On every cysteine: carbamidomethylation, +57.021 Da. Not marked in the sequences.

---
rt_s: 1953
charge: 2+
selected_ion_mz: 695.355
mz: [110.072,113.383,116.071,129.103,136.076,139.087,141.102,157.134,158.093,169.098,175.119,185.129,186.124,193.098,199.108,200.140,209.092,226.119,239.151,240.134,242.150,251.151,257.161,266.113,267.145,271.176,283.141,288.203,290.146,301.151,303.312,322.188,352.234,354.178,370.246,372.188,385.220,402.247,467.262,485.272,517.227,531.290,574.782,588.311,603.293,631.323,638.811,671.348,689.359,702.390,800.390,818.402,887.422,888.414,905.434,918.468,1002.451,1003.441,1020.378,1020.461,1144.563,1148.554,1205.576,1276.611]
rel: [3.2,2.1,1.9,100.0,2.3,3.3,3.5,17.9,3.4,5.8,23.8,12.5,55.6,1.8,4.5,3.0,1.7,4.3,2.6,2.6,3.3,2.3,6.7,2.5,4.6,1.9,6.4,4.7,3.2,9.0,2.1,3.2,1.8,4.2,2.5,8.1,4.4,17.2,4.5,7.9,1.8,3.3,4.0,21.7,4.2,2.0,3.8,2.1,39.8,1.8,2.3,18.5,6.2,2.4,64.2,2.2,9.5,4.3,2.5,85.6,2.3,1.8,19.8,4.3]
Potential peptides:
1. LAGKDSETGENIR (prob. 0.99)
Modified residues: none | Calculated monoisotopic mass: 1388.6896 Da | Backbone bonds with an ion: 12 of 12 | Species: Mus musculus | Precursor neutral mass: 1388.695 Da | Peptide ends: one end was not made by the enzyme
Assigned peaks: a2 157.134, y1-NH3 158.093, y1 175.119, b2 185.129, internal-GK 186.124, b3 242.150, internal-AGK 257.161, y2-NH3 271.176, y2 288.203, internal-GKD 301.151, b4-H2O 352.234, b4 370.246, internal-AGKD 372.188, y3-NH3 385.220, y3 402.247, b5-H2O 467.262, b5 485.272, y4 531.290, y10++ 574.782, y5 588.311, y11++ 603.293, y12++ 638.811, y6-H2O 671.348, y6 689.359, y7-H2O 800.390, y7 818.402, y8-H2O 887.422, y8-NH3 888.414, y8 905.434, y9-H2O 1002.451, y9-NH3 1003.441, y9 1020.461, y10 1148.554, y11 1205.576, y12 1276.611

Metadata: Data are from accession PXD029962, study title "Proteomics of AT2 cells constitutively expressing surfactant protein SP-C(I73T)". The origin of the sample is Mus musculus. The peptides come from proteins digested with trypsin. Fragment spectra were generated by HCD and measured on Q Exactive HF.